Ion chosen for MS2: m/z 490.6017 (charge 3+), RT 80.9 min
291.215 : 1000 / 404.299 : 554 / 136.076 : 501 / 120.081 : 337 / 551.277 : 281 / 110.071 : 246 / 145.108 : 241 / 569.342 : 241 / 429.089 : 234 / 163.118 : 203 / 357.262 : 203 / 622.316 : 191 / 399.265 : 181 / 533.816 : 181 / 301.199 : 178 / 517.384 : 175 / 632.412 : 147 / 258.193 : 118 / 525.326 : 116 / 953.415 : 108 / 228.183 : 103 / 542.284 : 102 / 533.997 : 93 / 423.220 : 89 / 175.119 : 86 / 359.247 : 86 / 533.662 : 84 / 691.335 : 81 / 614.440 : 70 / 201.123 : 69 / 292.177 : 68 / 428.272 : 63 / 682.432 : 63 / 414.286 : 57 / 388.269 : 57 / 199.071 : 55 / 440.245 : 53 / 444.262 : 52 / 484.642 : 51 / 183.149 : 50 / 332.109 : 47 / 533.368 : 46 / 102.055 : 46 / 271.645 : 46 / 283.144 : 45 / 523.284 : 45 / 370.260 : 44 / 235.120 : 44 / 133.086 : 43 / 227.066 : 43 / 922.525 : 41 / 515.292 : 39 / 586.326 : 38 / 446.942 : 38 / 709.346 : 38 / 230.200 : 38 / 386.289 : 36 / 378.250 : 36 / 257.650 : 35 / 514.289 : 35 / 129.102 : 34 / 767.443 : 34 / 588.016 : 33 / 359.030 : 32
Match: (+144.10)-FMQASEDLLK(+144.10)
Assignment confidence: confident
Modifications: an iTRAQ 4-plex tag on the N-terminus and an iTRAQ 4-plex tag on K10
Monoisotopic mass: 1468.7839 Da
Error: -0.5 ppm
Share of listed intensity explained: 45%
Bonds covered: 9 of 9
Measured neutral mass: 1468.783 Da
Annotated peaks: 291.215: y1 | 404.299: y2 | 517.384: y3 | 632.412: y4 | 292.177: b1 | 423.220: b2 | 551.277: b3 | 622.316: b4 | 709.346: b5 | 953.415: b7 | 386.289: y2-18 | 515.292: y8-18^2 | 691.335: b5-18 | 523.284: a3 | 332.109: internal SED | 102.055: Imm-E | 120.081: Imm-F | 145.108: cleaved tag

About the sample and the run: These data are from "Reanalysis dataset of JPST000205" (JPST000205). Origin (species): Homo sapiens. The sample: strain: HCT116; material: cells; health: colorectal cancer; itraq mix: metastatic clone (116, 117) vs non-metastatic parent clone (114, 115). Proteins were subjected to digestion with trypsin. Instrument = LTQ Orbitrap Velos.